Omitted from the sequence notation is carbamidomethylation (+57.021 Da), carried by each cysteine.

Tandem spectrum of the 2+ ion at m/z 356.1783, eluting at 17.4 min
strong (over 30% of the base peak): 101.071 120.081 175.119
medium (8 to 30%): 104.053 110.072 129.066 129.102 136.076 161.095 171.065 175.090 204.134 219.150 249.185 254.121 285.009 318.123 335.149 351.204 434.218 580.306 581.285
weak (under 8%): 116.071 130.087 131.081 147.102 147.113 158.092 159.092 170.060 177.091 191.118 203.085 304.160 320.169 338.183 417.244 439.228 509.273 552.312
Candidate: MAGTFGK [secure, 98%]
Cleavages seen: 5 of 6
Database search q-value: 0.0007
Observed mass: 710.342 Da
Annotation:
mz,ion
120.081,immonium F
104.053,immonium M
204.134,y2
129.102,y1-H2O
580.306,y6
351.204,y3
175.090,a2
509.273,y5
203.085,b2
147.113,y1
130.087,y1-NH3

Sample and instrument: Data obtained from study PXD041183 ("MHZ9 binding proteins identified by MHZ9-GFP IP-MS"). Organism: Oryza sativa. The study identifies proteins that bind the rice protein MHZ9 by immunoprecipitation and mass spectrometry. Ethylene-treated etiolated seedlings expressing GFP-MHZ9 were to be compared with wild-type seedlings as negative control. Seedlings treated with ethylene, proteins extracted in NP-40 IP buffer, GFP-Trap bead immunoprecipitation, elution in SDS loading buffer; LC-MS/MS on a Q Exactive. Recorded for this sample: material: etiolated seedlings; treatment: ethylene; dose: 10 μL/L; time: 8 h ethylene, 2-day-old seedlings; extract: GFP-Trap immunoprecipitation. The sample was digested using trypsin. Spectra were acquired on Q Exactive.